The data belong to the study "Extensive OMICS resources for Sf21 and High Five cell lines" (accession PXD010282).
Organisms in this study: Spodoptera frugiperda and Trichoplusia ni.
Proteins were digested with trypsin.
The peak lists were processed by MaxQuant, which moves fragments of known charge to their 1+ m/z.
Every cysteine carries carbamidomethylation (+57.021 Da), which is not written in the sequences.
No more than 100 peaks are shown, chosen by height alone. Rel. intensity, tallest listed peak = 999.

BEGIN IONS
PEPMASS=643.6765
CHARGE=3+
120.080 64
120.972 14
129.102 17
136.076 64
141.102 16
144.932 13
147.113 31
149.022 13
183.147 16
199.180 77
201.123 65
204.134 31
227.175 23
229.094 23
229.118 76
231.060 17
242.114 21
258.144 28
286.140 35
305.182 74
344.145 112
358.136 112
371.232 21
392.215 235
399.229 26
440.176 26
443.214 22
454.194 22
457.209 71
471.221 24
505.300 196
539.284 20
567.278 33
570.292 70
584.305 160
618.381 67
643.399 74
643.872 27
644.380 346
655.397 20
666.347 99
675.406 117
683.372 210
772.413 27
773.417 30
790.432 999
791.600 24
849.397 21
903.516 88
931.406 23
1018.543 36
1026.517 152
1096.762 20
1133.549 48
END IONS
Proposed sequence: LINNEVLDDIN[Deamidated]GIISTGK
How sure: 0.99
Modifications: deamidation on N11; Formula: C83H141N21O31; Calculated mass: 1928.0102 Da; Mass error: -1.3 ppm; Explained intensity: 73%; Bonds covered: 13 of 17; Protein match: Serine/threonine-protein kinase RIO3 (LOC113503675, A0A7E5WN18); Neutral mass: 1928.008 Da; Order not fixed by the main ion series: N3-E5, L7-D8
Matched peaks:
y1-18	129.10
y1	147.11
a2	199.18
internal IS	201.12
y2	204.13
b2	227.18
internal NN	229.09
internal EV	229.12
internal DD	231.06
internal IN[Deamidated]G	286.14
y3	305.18
internal LDD	344.15
internal NNE	358.14
internal GIIS	371.23
y4	392.22
internal VLDD	443.21
internal INNE	471.22
y5	505.30
b5	584.31
y6	618.38
b6-17	666.35
y7	675.41
b6	683.37
y8-18	772.41
y8	790.43
y9	903.52
y10	1018.54
b9	1026.52